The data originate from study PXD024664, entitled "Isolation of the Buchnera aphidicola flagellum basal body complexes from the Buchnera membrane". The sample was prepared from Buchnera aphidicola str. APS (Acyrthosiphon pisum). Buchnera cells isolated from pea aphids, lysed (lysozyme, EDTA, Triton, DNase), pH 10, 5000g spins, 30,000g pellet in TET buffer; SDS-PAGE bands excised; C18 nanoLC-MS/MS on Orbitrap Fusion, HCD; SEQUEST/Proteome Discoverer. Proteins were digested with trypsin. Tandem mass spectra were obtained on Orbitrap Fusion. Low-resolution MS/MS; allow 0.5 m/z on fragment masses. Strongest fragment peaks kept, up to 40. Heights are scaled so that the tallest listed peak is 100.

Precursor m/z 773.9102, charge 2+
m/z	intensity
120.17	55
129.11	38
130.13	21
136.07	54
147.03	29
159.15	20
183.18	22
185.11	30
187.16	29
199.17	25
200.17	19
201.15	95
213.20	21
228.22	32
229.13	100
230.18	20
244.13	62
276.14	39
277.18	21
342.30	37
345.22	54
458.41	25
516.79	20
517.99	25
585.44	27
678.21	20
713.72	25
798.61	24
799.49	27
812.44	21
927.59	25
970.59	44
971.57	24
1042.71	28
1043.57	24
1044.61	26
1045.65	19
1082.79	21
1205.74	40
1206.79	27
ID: DLLYDQNNIITPK
Estimated probability: 99%
Modifications: none
Elemental formula: C69H111N17O23
Calculated mass: 1545.8039 Da
Error: +1.3 ppm
Matched intensity: 49%
Bond coverage: 9 of 12
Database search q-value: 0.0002
Source protein: Orotidine 5'-phosphate decarboxylase (pyrF, P57358)
Protein positions: 190-202
Residues the ladder does not order: D1-L2, N7-I9
Labelled peaks:
- y1-H2O, 129.11
- imm(Y), 136.07
- y1, 147.03
- a2, 201.15
- b2, 229.13
- y2, 244.13
- b3, 342.30
- y3, 345.22
- y4, 458.41
- y7, 799.49
- y8, 927.59
- y9, 1042.71
- y10, 1205.74
- y10 M+1, 1206.79